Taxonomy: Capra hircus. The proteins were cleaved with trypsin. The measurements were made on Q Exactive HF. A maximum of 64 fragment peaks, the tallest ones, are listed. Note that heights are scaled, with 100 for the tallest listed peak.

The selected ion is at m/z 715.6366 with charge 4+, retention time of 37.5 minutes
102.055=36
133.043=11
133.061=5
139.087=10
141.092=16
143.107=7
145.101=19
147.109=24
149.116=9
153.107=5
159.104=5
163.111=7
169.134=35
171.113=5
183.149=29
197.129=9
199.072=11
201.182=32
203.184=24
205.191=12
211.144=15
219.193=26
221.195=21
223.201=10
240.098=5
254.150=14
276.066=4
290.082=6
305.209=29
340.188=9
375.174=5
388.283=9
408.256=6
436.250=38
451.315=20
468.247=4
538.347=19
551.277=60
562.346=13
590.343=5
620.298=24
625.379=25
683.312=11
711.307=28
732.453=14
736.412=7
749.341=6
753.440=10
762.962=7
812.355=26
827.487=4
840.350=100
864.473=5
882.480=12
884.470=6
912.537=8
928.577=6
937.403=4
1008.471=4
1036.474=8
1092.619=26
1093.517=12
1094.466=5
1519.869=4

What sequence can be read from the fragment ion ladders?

The precursor ion (m/z 715.6366, charge 4+) has a neutral mass of 2858.517 Da.

y ions read from the C-terminal end; the starting point is water plus a proton (19.018):
y1 451.315: +432.297 = K(+304.21)
y2 538.347: +87.032 = S
y3 625.379: +87.032 = S
y4 753.440: +128.061 = Q
y5 882.480: +129.040 = E
y7 1092.619: +210.139 = a mass that would fit L/I + P
Mass difference, last y ion to MH+: 1766.91 = residues left unassigned

b series, read from the N-terminus, starting from a proton (1.007):
b1 436.250: +435.243 = M with the terminal +304.21
b2 551.277: +115.027 = D
b3 711.307: +160.030 = C(+57.02)
b4 840.350: +129.043 = E
b5 937.403: +97.053 = P
b6 1036.474: +99.071 = V

Joining the ladders at b 1036.474 and y 1092.619: 731.44 = residues left unassigned

These singly charged ions give only part of the sequence: (itraq8)-MDC(cam)EPV<gap 731.44><gap 210.139>EQSSK(itraq8).

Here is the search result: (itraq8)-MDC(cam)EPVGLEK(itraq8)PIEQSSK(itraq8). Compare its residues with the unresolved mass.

- GLEK(itraq8): calculated 731.448, observed 731.44
- PI: calculated 210.137, observed 210.139
Peptide mass: 2858.529 Da (calculated).

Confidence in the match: very strong, 99%
Identified fragments:
b4: 840.350
b2: 551.277
b1: 436.250
imm. E: 102.055
internal PV-CO: 169.134
internal PI-CO: 183.149
whole tag: 305.209
b3: 711.307
y7: 1092.619
a4: 812.355
y3: 625.379
y1: 451.315
y2: 538.347
internal PI: 211.144
internal GLEK(itraq8): 732.453
internal PVG: 254.150
internal EK(itraq8): 562.346
y5: 882.480
imm. C(cam): 133.043
a3: 683.312
y4: 753.440
internal PIE: 340.188
internal PV: 197.129
y11^2: 912.537
b6: 1036.474
y4-NH3: 736.412
y8^2: 762.962
b10^2: 884.470
internal PVGLEK(itraq8): 928.577
internal C(cam)E: 290.082
a1: 408.256
internal GL: 171.113
y5-H2O: 864.473
internal DC(cam): 276.066
internal PIEQ: 468.247
b5: 937.403
a6: 1008.471
y9^2: 827.487